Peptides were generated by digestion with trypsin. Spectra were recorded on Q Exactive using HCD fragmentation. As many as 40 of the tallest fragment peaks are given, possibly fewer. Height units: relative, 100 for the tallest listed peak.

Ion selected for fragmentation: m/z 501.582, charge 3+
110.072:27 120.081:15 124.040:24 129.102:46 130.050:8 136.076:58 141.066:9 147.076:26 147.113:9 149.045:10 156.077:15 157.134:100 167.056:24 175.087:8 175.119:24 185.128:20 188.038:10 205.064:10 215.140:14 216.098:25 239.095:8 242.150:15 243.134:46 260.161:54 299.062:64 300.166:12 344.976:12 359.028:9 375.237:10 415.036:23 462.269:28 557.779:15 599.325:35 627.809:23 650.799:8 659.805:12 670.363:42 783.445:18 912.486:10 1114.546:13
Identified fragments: y_1 +R 175.119, y_3 +SI 375.237, y_4 +S 462.269, y_5 +H 599.325, y_5 2+ 300.166, y_6 +A 670.363, y_7 +L 783.445, y_8 +E 912.486, y_10 +SD 1114.546, y_10 2+ 557.779, y_12 2+ +GM[Oxidation] 659.805, b_2 +AL 185.128, b_3 +G 242.150, y_12-CH4SO 2+ 627.809, y_12-H2O 2+ 650.799, a_2 157.134, internal-GM[Oxidation] 205.064, internal-EL-CO 215.140, internal-EL 243.134, imm. H 110.072
Putative IDs:
1) ALGM[Oxidation]SDELAHSSIR (very strong, 99%)
Formula: C61H103N19O23S
Theoretical neutral mass: 1501.7195 Da
Matched intensity: 51%
Backbone bonds with an ion: 10 of 13